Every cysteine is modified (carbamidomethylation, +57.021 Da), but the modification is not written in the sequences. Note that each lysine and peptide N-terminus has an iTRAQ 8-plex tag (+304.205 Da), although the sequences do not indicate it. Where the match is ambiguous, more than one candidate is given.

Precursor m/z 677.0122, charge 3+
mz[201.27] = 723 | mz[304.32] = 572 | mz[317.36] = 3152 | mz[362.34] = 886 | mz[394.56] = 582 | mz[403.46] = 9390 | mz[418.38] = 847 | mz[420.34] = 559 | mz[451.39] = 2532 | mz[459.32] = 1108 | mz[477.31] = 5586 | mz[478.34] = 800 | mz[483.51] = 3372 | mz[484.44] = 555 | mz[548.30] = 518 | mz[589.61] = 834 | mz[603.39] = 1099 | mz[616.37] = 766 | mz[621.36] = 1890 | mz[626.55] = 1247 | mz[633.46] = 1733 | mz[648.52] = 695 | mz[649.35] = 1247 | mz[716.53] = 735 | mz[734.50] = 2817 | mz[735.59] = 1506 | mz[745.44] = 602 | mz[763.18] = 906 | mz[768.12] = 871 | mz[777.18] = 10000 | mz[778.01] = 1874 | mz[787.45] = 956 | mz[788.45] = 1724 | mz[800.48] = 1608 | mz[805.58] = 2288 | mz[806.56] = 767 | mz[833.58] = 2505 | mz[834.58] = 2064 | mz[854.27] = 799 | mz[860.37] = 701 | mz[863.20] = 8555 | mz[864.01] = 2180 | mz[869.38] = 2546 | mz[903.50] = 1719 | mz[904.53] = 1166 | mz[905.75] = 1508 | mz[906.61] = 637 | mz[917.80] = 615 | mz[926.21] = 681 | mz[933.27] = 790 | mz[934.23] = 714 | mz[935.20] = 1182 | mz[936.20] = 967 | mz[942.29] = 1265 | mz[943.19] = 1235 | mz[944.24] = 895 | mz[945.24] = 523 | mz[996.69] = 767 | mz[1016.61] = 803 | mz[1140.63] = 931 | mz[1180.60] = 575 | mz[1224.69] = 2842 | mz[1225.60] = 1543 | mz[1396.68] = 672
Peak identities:
777.18 y14++ or b12++
403.46 y7++
477.31 y4+ or b2+
317.36 y5++
1224.69 b9+
734.50 b5+
833.58 b6+
805.58 y7+ or a6+
621.36 b4+
633.46 y5+
788.45 y7-NH3+
903.50 y8-NH3+
1225.60 b9+ M+1
735.59 b5+ M+1
904.53 y8-NH3+ M+1
459.32 b2-H2O+ or y4-H2O+
603.39 b4-H2O+
787.45 y7-H2O+
362.34 b1+
768.12 b12-H2O++ or y14-H2O++
996.69 b7+
616.37 y5-NH3+
716.53 b5-H2O+
648.52 y11++
1396.68 b11+
Peptide: GDGSIVYLDGDRTNSR - 0.99
Mods: only the fixed ones
Elemental formula: C77[13C]7H137N26[15N]O31
Calculated mass: 2028.0179 Da
Error: -1.5 ppm
Explained intensity: 54%
Bond coverage: 7 of 15
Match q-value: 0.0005
From protein: Deubiquitinating protein VCPIP1 (Vcpip1, Q8CF97)
Protein positions: 550-565
Observed mass: 2028.015 Da
Residues the ladder does not order: D2-S4, L8-D9, G10-D11, R12-R16

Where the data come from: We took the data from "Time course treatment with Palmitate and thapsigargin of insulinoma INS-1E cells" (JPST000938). Sample from Rattus rattus. Recorded for this sample: material: INS-1E insulinoma cells; strain: INS-1E. Digestion was done with trypsin. Precursors were fragmented using CID; instrument: LTQ Orbitrap Velos. Low-resolution MS/MS; allow 0.5 m/z on fragment masses.